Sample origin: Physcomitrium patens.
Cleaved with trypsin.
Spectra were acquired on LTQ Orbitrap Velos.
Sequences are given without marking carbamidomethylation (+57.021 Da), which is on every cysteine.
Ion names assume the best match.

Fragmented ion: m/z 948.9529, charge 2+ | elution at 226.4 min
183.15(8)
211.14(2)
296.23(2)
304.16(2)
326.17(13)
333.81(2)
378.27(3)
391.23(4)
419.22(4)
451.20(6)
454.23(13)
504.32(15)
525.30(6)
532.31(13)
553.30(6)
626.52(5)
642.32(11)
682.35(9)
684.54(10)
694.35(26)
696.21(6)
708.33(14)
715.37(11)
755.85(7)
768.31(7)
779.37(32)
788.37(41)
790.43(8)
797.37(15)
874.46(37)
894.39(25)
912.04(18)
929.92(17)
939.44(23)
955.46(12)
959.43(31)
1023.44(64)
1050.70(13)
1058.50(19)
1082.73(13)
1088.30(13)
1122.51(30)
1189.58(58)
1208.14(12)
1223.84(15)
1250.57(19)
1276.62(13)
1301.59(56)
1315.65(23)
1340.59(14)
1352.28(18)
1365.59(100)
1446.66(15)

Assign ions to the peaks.
y2 +ER = 304.16, y3 +M[Oxidation] = 451.20, y6 +SGI = 708.33, y7 +A = 779.37, y8 +D = 894.39, y9 +E = 1023.44, y10 +V = 1122.51, y11 +Q = 1250.57, y12 +D = 1365.59, y14²⁺ +PI = 788.37, b4 = 419.22, b5 +I = 532.31, b8 +DQV = 874.46, b11 +EDA = 1189.58, b12 +S = 1276.62, y7-CH4SO = 715.37, y10-CH4SO = 1058.50, y12-CH4SO = 1301.59, a4 = 391.23, a5 = 504.32, int PI-CO = 183.15, int PI = 211.14, int PID = 326.17, int PIDQ = 454.23

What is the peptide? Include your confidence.
[Gln->pyro-Glu]-QPIPIDQVEDASGIM[Oxidation]ER [99%]

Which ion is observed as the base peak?
Peak m/z 1365.59 -> y12: the last 12 residues (DQVEDASGIMER), charge 1+.

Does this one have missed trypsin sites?
Zero.